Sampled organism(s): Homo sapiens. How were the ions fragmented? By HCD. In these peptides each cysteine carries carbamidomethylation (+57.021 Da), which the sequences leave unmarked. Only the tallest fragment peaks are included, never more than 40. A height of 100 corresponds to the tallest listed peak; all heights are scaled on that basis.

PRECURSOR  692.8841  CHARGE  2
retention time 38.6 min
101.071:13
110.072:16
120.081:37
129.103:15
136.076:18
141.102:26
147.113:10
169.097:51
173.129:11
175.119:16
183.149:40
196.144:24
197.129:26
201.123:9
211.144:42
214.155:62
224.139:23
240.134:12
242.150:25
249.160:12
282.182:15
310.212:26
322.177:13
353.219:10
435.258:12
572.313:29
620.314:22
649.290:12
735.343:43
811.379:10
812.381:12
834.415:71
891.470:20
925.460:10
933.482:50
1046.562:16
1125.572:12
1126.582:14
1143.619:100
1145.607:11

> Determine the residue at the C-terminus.
The residue is arginine (R).

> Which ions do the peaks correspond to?
y1 +R (175.119); y5 (620.314); y6 +D (735.343); y7 +V (834.415); y8 +V (933.482); y9 +L (1046.562); y10 +P (1143.619); y10^2+ (572.313); b2 +QL (242.150); y10-NH3 (1126.582); b2-H2O (224.139); b3-NH3 (322.177); b4-NH3 (435.258); a1 (101.071); a2 (214.155); LP-CO internal (183.149); LP internal (211.144); PLV internal (310.212)

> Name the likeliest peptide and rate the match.
QLPLVVDAICTR
Posterior probability: 0.99

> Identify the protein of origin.
Rabankyrin-5 (ANKFY1, Q9P2R3), residues 666 to 677.

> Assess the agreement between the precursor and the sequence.
The error is -0.6 ppm, given a calculated m/z of 692.8845.

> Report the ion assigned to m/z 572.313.
The ion y10^2+ accounts for m/z 572.313: the last 10 residues (PLVVDAICTR), charge 2+.